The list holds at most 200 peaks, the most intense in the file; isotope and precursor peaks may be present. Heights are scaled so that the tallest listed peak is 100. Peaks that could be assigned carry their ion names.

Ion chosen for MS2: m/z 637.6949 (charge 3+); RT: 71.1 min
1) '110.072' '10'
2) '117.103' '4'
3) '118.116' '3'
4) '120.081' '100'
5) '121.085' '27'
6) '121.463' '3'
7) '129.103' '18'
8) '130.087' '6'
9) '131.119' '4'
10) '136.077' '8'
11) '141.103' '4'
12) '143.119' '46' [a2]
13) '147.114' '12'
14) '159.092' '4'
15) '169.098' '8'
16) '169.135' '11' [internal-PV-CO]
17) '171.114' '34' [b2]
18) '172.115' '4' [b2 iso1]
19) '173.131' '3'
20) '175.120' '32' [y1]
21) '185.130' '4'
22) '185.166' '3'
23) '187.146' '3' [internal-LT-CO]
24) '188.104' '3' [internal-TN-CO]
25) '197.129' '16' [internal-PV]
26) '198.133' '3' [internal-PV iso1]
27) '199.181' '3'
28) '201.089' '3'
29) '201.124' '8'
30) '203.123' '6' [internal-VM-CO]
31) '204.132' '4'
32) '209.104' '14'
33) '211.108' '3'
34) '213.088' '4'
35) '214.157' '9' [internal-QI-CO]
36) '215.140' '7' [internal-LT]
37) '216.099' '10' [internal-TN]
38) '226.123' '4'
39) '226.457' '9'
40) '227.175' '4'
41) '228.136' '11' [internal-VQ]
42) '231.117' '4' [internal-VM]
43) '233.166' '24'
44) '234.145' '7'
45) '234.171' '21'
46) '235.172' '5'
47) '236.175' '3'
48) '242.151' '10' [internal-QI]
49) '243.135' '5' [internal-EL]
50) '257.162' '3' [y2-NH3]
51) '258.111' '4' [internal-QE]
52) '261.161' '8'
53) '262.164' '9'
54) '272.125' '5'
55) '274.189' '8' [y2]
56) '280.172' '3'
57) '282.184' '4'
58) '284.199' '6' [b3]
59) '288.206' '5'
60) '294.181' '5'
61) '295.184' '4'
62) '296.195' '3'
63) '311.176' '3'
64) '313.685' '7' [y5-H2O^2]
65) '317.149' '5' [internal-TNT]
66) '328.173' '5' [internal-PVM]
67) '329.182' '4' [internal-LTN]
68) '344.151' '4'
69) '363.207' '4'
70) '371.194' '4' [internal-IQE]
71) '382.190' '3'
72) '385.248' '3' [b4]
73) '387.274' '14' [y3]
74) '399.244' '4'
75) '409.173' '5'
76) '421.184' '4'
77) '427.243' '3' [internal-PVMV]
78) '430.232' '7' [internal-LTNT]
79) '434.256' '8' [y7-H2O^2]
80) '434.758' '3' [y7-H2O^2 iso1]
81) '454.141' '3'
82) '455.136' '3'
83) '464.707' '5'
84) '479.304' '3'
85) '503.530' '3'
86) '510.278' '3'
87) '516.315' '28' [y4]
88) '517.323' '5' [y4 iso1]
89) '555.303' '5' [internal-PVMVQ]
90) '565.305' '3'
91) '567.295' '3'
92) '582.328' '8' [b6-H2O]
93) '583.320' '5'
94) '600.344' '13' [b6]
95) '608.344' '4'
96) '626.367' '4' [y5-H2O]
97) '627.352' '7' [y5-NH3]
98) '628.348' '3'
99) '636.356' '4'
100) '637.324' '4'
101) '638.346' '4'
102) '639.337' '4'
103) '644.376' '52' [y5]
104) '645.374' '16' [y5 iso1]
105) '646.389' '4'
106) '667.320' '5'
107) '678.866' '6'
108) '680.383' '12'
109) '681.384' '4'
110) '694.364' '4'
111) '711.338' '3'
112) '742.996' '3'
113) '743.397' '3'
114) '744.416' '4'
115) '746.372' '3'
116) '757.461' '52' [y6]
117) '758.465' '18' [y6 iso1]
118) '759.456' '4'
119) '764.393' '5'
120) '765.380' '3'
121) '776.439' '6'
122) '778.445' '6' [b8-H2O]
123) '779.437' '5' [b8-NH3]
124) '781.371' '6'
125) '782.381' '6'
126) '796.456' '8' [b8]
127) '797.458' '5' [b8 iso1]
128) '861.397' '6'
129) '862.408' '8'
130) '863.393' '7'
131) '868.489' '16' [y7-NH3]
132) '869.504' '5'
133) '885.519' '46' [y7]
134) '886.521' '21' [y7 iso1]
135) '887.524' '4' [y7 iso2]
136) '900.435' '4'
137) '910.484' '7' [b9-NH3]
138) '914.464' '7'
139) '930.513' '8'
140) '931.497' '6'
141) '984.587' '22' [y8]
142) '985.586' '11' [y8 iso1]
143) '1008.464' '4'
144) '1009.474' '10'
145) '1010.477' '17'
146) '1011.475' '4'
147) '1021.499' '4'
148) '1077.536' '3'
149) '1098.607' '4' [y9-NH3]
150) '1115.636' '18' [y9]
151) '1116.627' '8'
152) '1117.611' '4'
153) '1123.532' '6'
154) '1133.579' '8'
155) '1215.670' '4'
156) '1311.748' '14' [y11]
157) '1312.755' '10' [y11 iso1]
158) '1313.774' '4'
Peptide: AVLTNTPVMVQIQELVR (99%)
Precursor mass error: -1.6 ppm
Share of listed intensity explained: 51%
Cleavages seen: 13 of 16
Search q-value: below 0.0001
Precursor neutral mass: 1910.063 Da
Probably mixed in: AHPDVFNM[+15.9949]MLQILEDGRLTDSK [z=4] - y1 147.114, b2 209.104, y2 234.145, b4 421.184, b6 667.320, b7 781.371, y10 1133.579

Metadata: enzyme=trypsin. Precursors were fragmented using HCD.